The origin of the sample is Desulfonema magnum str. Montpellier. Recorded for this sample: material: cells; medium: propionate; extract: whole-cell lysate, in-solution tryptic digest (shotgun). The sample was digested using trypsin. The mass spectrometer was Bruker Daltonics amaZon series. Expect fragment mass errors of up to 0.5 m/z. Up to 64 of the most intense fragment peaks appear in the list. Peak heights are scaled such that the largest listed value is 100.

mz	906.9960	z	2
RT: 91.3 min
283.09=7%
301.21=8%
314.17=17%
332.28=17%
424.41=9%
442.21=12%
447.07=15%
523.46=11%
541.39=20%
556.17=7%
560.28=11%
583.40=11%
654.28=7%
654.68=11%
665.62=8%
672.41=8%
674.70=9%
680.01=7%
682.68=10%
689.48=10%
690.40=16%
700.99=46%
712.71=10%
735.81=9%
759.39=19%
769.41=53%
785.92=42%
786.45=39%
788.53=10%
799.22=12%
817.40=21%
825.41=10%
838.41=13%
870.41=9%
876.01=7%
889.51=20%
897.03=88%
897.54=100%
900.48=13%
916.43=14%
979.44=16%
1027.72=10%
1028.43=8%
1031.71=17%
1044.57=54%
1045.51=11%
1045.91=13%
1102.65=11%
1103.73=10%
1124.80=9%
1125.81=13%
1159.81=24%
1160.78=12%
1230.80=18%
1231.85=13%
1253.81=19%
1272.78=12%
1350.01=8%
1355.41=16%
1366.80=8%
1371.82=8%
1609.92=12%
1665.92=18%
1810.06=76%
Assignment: IEAVGLADQVQEIDGKK [99%]
Elemental formula: C78H133N21O28
Monoisotopic mass: 1811.9629 Da
Intensity explained: 47%
Cleavages seen: 12 of 16
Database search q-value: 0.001
Protein: Uncharacterized protein (dnm_066050, A0A975BS28)
Location: 18-34
Observed mass: 1811.977 Da
Peaks accounted for: b3 = 314.17; y3 = 332.28; a5 = 442.21; y4 = 447.07; y5 = 560.28; b6 = 583.40; b7 = 654.28; y6 = 689.48; y13^2 = 700.99; b8 = 769.41; y15^2 = 785.92; y7 = 817.40; b9 = 897.54; y8 = 916.43; b10-NH3 = 979.44; y9 = 1044.57; y9+i = 1045.51; b11 = 1124.80; y10 = 1159.81; y10+i = 1160.78; y11 = 1230.80; y11+i = 1231.85; b12 = 1253.81; b13 = 1366.80